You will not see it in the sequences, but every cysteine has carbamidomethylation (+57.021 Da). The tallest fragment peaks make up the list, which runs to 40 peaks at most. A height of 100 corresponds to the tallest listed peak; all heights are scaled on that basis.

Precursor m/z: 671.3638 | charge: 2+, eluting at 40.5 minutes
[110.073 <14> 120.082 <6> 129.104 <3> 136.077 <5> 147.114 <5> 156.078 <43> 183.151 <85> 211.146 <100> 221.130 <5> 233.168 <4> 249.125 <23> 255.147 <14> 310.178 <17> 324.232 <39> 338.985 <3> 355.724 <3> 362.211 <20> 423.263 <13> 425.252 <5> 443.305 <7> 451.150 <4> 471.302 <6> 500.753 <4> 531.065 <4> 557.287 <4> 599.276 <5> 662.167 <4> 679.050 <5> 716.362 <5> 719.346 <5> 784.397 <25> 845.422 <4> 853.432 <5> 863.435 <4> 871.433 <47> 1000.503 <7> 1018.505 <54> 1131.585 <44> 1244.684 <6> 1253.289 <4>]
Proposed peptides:
* PLLFSGSQSGLVH, 0.99
Formula: C61H96N16O18 | Theoretical neutral mass: 1340.7089 Da | Error: +3.1 ppm | Explained intensity: 78% | Source protein: Guanine nucleotide-binding protein subunit beta-like protein 1 (GNB1L, Q9BYB4) | Protein positions: 38-50 | Observed mass: 1340.713 Da | Order not fixed by the main ion series: G6-S9, G10-L11
Peak labels:
* 156.08 = y1 +H
* 255.15 = y2 +V
* 425.25 = y4 +GL
* 784.40 = y8
* 871.43 = y9 +S
* 1018.51 = y10 +F
* 1131.59 = y11 +L
* 1244.68 = y12 +L
* 211.15 = b2 +PL
* 324.23 = b3 +L
* 471.30 = b4 +F
* 853.43 = y9-H2O
* 1000.50 = y10-H2O
* 500.75 = y10-H2O²⁺
* 557.29 = y11-H2O²⁺
* 183.15 = a2
* 443.31 = a4
* 110.07 = immonium H
* 120.08 = immonium F

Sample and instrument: Taxon: Homo sapiens. Peptide fragmentation: HCD.